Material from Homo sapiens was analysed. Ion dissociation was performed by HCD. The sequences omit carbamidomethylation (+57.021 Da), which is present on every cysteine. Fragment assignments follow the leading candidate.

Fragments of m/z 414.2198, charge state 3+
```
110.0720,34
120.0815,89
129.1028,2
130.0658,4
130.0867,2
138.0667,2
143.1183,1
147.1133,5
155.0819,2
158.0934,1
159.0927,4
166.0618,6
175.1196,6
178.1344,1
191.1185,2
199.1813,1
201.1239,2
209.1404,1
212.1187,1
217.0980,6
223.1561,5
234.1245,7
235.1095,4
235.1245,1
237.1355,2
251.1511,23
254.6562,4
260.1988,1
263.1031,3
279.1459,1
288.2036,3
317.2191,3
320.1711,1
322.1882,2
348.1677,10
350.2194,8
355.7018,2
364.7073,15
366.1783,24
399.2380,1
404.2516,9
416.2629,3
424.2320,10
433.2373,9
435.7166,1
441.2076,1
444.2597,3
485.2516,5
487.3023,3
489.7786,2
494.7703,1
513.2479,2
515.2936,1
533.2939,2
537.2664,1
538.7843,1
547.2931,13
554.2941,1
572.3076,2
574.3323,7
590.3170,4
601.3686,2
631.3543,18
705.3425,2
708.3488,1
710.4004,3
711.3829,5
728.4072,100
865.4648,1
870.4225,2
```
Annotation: 175.1196 is y1 +R; 288.2036 is y2 +L; 416.2629 is y3 +Q; 487.3023 is y4 +A; 574.3323 is y5 +S; 631.3543 is y6 +G; 728.4072 is y7 +P; 364.7073 is y7++; 865.4648 is y8 +H; 433.2373 is y8++; 489.7786 is y9++ +L; 547.2931 is y10++ +D; 263.1031 is b2 +FD; 513.2479 is b4 +LH; 158.0934 is y1-NH3; 399.2380 is y3-NH3; 710.4004 is y7-H2O; 711.3829 is y7-NH3; 355.7018 is y7-H2O++; 424.2320 is y8-H2O++; 538.7843 is y10-NH3++; 235.1095 is a2; 485.2516 is a4; 155.0819 is int(PG); 223.1561 is int(LH-CO); 251.1511 is int(LH); 366.1783 is int(DLH); 441.2076 is int(PGSAQ); 554.2941 is int(PGSAQL); 110.0720 is imm H; 120.0815 is imm F
Peptide: FDLHPGSAQLR
Certainty: 99%
Modifications: none; Cleavages seen: 10 of 10; Measured neutral mass: 1239.638 Da; Stretches of unproven order: none